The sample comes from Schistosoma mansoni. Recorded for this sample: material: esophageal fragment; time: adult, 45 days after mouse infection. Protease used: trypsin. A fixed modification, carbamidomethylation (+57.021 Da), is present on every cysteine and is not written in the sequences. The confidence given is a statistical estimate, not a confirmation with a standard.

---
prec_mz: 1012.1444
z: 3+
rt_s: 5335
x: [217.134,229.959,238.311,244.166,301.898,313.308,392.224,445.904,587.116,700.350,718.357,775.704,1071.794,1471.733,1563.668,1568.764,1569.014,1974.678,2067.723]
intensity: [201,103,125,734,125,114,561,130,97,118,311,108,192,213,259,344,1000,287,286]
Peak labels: y2 +PK (244.166) | y12 (1563.668) | b6 (718.357) | b13 (1471.733) | b6-H2O (700.350)
Best hit: [Gln->pyro-Glu]-QMISKFPIVSIEDPFDQDDWETWPK, probability 60%
Measured neutral mass: 3033.411 Da